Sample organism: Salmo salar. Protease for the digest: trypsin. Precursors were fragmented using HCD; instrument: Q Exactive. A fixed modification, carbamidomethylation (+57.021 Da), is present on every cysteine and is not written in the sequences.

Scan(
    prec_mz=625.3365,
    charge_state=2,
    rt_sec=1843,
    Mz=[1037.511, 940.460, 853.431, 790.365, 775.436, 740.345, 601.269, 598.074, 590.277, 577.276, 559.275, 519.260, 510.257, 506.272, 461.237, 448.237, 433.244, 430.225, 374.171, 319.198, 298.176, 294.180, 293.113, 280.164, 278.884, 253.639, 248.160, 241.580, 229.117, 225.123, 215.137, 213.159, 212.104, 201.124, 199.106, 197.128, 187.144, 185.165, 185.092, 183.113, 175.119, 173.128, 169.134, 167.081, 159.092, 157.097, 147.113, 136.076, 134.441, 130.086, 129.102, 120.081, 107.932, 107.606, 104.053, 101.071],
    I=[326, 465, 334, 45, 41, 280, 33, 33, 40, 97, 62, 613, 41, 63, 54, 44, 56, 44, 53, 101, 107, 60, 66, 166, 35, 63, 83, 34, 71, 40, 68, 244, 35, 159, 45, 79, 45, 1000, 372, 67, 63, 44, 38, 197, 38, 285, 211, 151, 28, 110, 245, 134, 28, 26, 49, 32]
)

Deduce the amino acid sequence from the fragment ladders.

A neutral mass of 1248.658 Da follows from the precursor at m/z 625.3365 with charge 2+.

y series, C-terminal residue first, counted from water plus a proton (19.018):
y1 147.113: +128.095 = K
y2 248.160: +101.047 = T
y3 319.198: +71.038 = A
y4 448.237: +129.039 = E
y5 577.276: +129.039 = E
y6 740.345: +163.069 = Y
y7 853.431: +113.086 = L/I
y8 940.460: +87.029 = S
y9 1037.511: +97.051 = P
Going from the last y ion to the whole peptide (MH+): 212.15 = a gap that fits L/I + V (order open)

The steps fix {212.15}PSLYEEATK, where a mass stands for residues that they leave open. Any L could be I.

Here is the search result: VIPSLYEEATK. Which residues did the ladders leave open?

212.15: VI, 212.152 by calculation
Its calculated mass is 1248.660 Da, and the precursor gives 1248.658.

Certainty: secure
Labelled peaks:
ion	m/z
y_1-H2O	129.102
y_1-NH3	130.086
Y immonium	136.076
y_1	147.113
int PS-CO	157.097
int PS-H2O	167.081
int SL-CO	173.128
int SL-H2O	183.113
int PS	185.092
a_2	185.165
int SL	201.124
b_2	213.159
y_2	248.160
int IPS-H2O	280.164
int YE	293.113
int IPS	298.176
y_3	319.198
y_4-H2O	430.225
y_4	448.237
int PSLY	461.237
y_9-H2O 2+	510.257
y_9 2+	519.260
y_5-H2O	559.275
y_5	577.276
int PSLYE	590.277
y_6	740.345
y_7	853.431
y_8	940.460
y_9	1037.511